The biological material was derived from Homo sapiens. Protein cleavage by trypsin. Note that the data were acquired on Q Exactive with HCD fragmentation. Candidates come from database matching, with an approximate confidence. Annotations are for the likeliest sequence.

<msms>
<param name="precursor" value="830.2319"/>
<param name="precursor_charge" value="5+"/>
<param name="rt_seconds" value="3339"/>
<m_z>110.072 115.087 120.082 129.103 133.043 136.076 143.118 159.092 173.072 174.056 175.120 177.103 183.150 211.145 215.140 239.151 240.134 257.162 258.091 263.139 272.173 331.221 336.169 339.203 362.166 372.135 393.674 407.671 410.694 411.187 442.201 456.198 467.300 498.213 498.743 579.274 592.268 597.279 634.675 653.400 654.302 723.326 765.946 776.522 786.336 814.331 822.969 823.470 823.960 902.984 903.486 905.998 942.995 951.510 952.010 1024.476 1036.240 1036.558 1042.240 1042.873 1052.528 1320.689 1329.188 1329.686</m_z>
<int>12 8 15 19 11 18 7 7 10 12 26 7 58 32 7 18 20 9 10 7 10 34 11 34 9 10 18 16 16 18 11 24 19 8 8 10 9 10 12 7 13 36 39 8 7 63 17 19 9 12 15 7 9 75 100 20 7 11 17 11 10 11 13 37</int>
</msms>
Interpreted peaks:
ion	m/z
y16 2+ isotope	952.01
y16 2+	951.51
b7	814.33
int. PL-CO	183.15
y13 2+	765.95
y34 3+	1329.69
int. PLQ	339.20
y2	331.22
int. PL	211.15
y1	175.12
b8 2+	456.20
b9	1024.48
y14 2+ isotope	823.47
int. PLQK	467.30
b3	411.19
y14 2+	822.97
b7 2+	407.67
y15 2+ isotope	903.49
b6	654.30
y22 2+	1329.19
immonium H	110.07
y15 2+	902.98
y16 3+	634.68
a1	133.04
y22-NH3 2+	1320.69
b5-H2O	579.27
b5	597.28
int. PC[+57.0215]N	372.14
int. C[+57.0215]P	258.09
y16-NH3 2+	943.00
int. QK	257.16
b4	498.21
int. LT	215.14
a7	786.34
immonium W	159.09
Possible identities:
- C[+57.0215]LHSVGC[+57.0215]PLPLQKPLVNNW[+31.9898]PC[+57.0215]NPELTLIAHLPDRR (confidence 35%)
Measured neutral mass: 4146.123 Da